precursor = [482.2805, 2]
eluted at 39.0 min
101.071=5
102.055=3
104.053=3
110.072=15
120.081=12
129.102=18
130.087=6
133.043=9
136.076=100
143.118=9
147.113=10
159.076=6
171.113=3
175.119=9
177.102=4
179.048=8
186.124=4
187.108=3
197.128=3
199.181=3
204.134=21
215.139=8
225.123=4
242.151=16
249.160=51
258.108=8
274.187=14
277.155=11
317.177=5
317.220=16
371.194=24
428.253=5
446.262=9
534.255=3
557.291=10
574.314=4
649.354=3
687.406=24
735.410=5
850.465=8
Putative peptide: LYLQEIGK
Reliability: confident
PTMs: none | Calculated mass: 962.5437 Da | Precursor error: +2.9 ppm | Matched intensity: 77% | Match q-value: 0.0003 | Source protein: RNA polymerase sigma factor RpoD (rpoD, S5ZVE7) | Position in protein: 137-144 | Neutral mass: 962.546 Da
Fragment assignments: imm Q = 101.07, imm E = 102.06, y_1-H2O = 129.10, y_1-NH3 = 130.09, imm Y = 136.08, int. IG-CO = 143.12, y_1 = 147.11, int. IG = 171.11, y_2-H2O = 186.12, y_2-NH3 = 187.11, y_2 = 204.13, int. LQ = 242.15, a_2 = 249.16, int. QE = 258.11, b_2 = 277.16, y_3 = 317.22, int. LQE = 371.19, y_4-H2O = 428.25, y_4 = 446.26, int. YLQE = 534.26, y_5-NH3 = 557.29, y_5 = 574.31, y_6 = 687.41, y_7 = 850.47

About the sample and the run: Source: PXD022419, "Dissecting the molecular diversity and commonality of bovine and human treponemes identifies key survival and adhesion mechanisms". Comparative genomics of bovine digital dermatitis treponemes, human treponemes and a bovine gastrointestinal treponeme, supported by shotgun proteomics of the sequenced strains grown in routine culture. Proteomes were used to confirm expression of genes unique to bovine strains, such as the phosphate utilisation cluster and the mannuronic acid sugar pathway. Sample conditions: organism: Treponema pedis; material: cell pellet. Enzymatic digestion was performed using trypsin. Mass spectrometer used: Q Exactive.